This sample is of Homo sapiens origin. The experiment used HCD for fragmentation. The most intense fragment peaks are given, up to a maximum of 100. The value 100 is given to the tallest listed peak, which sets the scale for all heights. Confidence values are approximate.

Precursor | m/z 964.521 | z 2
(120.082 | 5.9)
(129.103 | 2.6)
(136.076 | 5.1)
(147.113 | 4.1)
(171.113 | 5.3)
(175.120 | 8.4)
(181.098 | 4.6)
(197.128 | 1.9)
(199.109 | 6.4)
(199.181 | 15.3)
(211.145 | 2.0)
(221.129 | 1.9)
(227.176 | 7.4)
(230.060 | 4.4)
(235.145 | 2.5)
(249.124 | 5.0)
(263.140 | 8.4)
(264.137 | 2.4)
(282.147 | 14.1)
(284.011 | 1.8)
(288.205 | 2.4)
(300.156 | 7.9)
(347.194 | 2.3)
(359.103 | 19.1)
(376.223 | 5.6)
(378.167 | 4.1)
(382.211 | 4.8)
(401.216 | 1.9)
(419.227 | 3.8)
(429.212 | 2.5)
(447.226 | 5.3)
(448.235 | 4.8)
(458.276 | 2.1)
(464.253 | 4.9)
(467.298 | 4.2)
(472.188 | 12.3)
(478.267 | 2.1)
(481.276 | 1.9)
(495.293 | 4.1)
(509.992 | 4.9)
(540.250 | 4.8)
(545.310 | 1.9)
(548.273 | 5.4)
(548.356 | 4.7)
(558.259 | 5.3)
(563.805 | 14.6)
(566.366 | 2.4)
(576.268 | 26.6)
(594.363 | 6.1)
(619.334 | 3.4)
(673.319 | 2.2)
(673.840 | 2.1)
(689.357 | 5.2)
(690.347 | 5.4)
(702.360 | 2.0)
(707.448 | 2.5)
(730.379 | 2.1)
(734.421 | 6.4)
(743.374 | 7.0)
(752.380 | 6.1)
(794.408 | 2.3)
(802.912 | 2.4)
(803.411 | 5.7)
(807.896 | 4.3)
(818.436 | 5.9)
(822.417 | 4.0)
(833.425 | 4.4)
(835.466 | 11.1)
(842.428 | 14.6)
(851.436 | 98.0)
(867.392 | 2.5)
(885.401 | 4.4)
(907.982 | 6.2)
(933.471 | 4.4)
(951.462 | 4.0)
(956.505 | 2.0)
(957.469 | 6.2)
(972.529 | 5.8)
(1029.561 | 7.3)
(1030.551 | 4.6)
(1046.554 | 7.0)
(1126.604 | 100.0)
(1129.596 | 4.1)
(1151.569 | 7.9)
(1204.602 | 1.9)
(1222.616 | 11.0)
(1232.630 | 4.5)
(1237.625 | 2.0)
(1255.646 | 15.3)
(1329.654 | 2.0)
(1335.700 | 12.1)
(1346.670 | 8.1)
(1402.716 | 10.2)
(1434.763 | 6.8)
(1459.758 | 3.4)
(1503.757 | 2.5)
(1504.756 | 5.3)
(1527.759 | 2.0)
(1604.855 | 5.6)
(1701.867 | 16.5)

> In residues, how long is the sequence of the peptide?
The peptide has 17 residues.

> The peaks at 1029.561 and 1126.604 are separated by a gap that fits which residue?
Here the gap is 97.043, a match for proline (P) with its residue mass of 97.053.

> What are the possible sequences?
1. IIPTTFEPGHTGEFLLR (0.99)

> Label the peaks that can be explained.
- immonium F, 120.082
- int PT-CO, 171.113
- y1, 175.120
- int PT-H2O, 181.098
- int PT, 199.109
- a2, 199.181
- int IP, 211.145
- int TF-CO, 221.129
- b2, 227.176
- int TF, 249.124
- int PTT-H2O, 282.147
- y2, 288.205
- int PTT, 300.156
- int TFE, 378.167
- int PTTF, 447.226
- y4, 548.356
- y10 2+, 563.805
- int PTTFE, 576.268
- int PTTFEP, 673.319
- y6, 734.421
- y13-H2O 2+, 743.374
- y13 2+, 752.380
- y14-NH3 2+, 794.408
- y14 2+, 802.912
- y7-NH3, 818.436
- y7, 835.466
- y15-H2O 2+, 842.428
- y15 2+, 851.436
- y16 2+, 907.982
- b9, 956.505
- y8, 972.529
- y9, 1029.561
- y10, 1126.604
- y11-H2O, 1237.625
- y11, 1255.646
- y12, 1402.716
- y13, 1503.757
- b14, 1527.759
- y15, 1701.867